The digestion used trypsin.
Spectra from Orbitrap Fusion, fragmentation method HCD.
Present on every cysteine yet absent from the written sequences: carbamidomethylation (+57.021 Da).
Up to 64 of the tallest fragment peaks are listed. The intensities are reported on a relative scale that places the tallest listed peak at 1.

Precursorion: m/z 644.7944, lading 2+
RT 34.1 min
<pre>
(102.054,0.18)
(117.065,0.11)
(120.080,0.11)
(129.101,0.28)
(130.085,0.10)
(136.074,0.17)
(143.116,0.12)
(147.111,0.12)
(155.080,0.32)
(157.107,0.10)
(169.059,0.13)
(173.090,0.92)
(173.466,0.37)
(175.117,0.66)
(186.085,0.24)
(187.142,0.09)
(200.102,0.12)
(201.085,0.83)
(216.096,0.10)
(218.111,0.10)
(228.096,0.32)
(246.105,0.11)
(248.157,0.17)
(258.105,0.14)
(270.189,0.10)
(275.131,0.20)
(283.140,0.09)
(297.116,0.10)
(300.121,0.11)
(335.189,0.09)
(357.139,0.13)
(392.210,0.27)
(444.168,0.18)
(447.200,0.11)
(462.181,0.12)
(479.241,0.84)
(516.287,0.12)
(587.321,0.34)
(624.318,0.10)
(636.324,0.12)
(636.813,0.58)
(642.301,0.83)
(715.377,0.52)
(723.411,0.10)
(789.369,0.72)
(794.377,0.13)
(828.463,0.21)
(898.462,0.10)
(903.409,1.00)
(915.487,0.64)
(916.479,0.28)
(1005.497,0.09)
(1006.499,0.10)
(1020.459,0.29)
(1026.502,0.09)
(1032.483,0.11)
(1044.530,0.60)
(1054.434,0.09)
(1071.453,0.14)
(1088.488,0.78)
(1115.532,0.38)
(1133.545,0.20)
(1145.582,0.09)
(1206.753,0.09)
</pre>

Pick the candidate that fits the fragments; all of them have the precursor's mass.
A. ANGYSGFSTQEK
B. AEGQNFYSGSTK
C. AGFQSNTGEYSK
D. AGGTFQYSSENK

B

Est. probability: 99%
Ion assignments: 903.409 = y8, 173.090 = a2, 479.241 = y5, 201.085 = b2, 642.301 = y6, 1088.488 = y10, 789.369 = y7, 228.096 = internal GST-H2O, 129.101 = y1-H2O, 392.210 = y4, 186.085 = internal GQ, 102.054 = imm(E), 248.157 = y2, 136.074 = imm(Y), 1071.453 = y10-NH3, 258.105 = b3, 147.111 = y1, 120.080 = imm(F), 246.105 = internal GST, 130.085 = y1-NH3, 335.189 = y3